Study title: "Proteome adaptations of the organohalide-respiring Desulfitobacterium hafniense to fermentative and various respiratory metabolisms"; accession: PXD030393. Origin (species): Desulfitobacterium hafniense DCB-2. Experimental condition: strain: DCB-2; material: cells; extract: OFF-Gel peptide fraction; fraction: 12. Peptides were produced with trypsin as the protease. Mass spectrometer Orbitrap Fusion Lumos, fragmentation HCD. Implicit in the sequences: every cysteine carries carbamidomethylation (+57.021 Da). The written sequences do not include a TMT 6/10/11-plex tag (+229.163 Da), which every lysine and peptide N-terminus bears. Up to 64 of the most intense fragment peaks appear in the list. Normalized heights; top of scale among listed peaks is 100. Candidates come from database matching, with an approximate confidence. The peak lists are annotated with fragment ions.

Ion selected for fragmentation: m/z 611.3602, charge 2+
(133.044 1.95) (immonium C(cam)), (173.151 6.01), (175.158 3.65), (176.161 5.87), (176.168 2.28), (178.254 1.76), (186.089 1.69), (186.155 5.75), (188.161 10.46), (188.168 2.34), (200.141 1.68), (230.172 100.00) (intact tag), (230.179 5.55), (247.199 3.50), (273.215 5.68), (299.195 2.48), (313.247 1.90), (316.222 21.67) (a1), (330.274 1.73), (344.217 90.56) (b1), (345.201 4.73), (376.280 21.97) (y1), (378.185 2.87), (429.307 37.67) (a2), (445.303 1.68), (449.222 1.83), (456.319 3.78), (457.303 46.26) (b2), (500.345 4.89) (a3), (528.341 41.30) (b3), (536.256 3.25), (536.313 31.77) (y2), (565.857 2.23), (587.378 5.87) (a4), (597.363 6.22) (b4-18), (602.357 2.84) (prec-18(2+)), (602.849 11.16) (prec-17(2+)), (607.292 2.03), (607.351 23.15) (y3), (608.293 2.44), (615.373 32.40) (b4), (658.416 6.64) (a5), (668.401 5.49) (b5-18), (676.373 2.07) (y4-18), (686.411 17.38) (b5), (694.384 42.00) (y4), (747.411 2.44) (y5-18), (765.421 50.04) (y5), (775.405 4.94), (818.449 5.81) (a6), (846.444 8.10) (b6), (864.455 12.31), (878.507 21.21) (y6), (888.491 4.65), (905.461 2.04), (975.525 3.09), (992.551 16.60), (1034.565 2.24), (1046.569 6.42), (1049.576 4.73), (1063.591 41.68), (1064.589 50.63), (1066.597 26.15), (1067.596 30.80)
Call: NIASACK, confident, 99%
Modifications: only the fixed ones
Chemical formula: C46[13C]8H94N12[15N]2O15S
Intensity explained: 69%
Source protein: dTDP-4-dehydrorhamnose reductase (Dhaf_4467, B8FVR8)
Location: 84-90
Taxon: Desulfitobacterium hafniense
Stretches of unproven order: none